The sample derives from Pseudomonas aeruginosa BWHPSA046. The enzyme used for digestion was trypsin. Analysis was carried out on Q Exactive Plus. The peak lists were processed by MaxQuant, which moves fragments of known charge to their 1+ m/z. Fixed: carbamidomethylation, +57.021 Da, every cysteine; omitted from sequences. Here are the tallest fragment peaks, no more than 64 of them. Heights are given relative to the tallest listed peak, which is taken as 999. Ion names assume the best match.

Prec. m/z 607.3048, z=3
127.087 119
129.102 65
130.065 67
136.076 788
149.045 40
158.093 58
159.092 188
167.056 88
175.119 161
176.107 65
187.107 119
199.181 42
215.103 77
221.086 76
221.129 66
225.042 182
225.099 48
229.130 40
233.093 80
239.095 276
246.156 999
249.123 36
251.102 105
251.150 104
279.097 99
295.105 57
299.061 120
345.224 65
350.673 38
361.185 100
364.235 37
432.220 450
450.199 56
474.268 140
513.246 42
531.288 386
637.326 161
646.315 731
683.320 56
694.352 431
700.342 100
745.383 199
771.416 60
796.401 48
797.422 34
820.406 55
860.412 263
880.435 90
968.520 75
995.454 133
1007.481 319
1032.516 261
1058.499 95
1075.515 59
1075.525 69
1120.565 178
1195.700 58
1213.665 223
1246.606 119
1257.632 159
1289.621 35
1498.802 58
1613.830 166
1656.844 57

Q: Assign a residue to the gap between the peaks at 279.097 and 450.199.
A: Gap: 171.102 | Match: lysine (K) with carbamylation | Residue mass: 171.101

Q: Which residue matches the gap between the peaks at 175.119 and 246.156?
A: Subtraction gives 71.037, which matches the residue mass of alanine (A) (71.037).

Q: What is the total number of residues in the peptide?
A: A total of 15 residues.

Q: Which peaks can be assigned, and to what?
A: {"Imm-Y": 136.076, "y1-NH3+": 158.093, "y1+": 175.119, "int(DV-CO)": 187.107, "int(DV)": 215.103, "y2-NH3+": 229.130, "y2+": 246.156, "a2+": 251.102, "int(LH)": 251.150, "b2+": 279.097, "b5++": 350.673, "y3+": 361.185, "int(LHL)": 364.235, "y4+": 432.220, "b3+": 450.199, "int(HLFD)": 513.246, "y5+": 531.288, "y6+": 646.315, "b5-NH3+": 683.320, "b5+": 700.342, "y7+": 745.383, "y13++": 771.416, "b6-NH3+": 796.401, "y14-NH3++": 820.406, "y8+": 860.412, "y9+": 1007.481, "b8-NH3+": 1058.499, "b8+": 1075.525, "y10+": 1120.565, "y11+": 1257.632, "b10+": 1289.621, "y14+": 1656.844}

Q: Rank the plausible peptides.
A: YDK[Carbamyl]LHLFDVDVADAR, 0.90

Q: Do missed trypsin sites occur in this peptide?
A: None present.

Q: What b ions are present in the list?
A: b2, b3, b5, b8 and b10.

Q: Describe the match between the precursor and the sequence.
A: The expected m/z is 607.3040, making the error +1.4 ppm.

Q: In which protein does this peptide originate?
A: CN hydrolase domain-containing protein (ALP65_01202, A0A3M5D5I1), residues 126 to 140 (other genes whose proteins hold it: 8).